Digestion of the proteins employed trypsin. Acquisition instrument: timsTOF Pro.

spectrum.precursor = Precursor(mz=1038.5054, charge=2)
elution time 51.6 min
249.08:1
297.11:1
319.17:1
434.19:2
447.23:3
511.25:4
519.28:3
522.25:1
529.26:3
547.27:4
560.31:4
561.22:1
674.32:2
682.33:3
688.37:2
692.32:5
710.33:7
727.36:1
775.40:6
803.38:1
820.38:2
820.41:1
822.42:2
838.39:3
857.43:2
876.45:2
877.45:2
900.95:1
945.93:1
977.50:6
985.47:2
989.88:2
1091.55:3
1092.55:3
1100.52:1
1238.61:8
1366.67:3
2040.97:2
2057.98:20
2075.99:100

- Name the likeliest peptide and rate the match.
  TSSSALYQFNTTSQIQSGR (99%)

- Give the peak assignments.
  319.17 [y3], 434.19 [b5], 447.23 [y4], 519.28 [a6], 529.26 [b6-H2O], 547.27 [b6], 560.31 [y5], 688.37 [y6], 692.32 [b7-H2O], 710.33 [b7], 775.40 [y7], 820.38 [b8-H2O], 838.39 [b8], 857.43 [y15++], 876.45 [y8], 900.95 [y16++], 977.50 [y9], 985.47 [b9], 1091.55 [y10], 1092.55 [y10 isotope], 1238.61 [y11], 1366.67 [y12], 2075.99 [parent]

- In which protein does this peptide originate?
  Ig-like domain-containing protein (A0A8C7NK04, Oncorhynchus mykiss), residues 483 to 501 (shared; other genes: 6).

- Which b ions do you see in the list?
  b5, b6, b7, b8 and b9.

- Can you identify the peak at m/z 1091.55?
  The peak at m/z 1091.55 is assigned to y10, which represents the last 10 residues (NTTSQIQSGR), charge 1+.